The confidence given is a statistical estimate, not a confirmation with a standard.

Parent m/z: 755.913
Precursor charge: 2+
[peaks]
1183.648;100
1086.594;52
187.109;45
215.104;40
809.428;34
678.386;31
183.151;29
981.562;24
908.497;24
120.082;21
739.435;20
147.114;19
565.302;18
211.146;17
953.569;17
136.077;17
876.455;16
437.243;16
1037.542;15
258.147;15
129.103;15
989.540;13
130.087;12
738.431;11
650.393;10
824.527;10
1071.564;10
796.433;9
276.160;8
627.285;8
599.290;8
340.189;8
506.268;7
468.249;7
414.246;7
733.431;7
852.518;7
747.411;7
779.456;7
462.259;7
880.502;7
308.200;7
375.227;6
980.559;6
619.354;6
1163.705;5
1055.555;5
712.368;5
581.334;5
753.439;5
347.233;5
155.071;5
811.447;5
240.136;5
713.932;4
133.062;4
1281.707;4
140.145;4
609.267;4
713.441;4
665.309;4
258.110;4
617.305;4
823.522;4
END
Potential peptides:
#1 DVIPPLEQLMVEK (confidence 0.99)
Modified residues: none
Formula: C68H115N15O21S
Calculated mass: 1509.8113 Da
Share of listed intensity explained: 58%
Cleavages seen: 11 of 12
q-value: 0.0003
From protein: Rho GTPase-activating protein 15 (ARHGAP15, Q53QZ3)
Protein positions: 70-82
Peaks accounted for: 147.114 y1 | 276.160 y2 | 375.227 y3 | 506.268 y4 | 619.354 y5 | 747.411 y6 | 876.455 y7 | 989.540 y8 | 1086.594 y9 | 1183.648 y10 | 215.104 b2 | 129.103 y1-H2O | 130.087 y1-NH3 | 258.147 y2-H2O | 187.109 a2 | 183.151 int. IP-CO | 211.146 int. IP | 258.110 int. EQ | 308.200 int. IPP | 340.189 int. PLE | 437.243 int. PPLE | 468.249 int. PLEQ | 565.302 int. PPLEQ | 581.334 int. PLEQL | 678.386 int. PPLEQL

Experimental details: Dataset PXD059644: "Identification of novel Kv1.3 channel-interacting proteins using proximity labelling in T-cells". Source organism: Homo sapiens. Recorded for this sample: strain: Jurkat clone E6-1; material: cells; medium: RPMI-1640 with 10% FBS. Peptides were generated by digestion with trypsin. Mass spectrometer: Q Exactive. These are deconvoluted peaks, so an ion of higher charge, the precursor included, can appear at its 1+ m/z.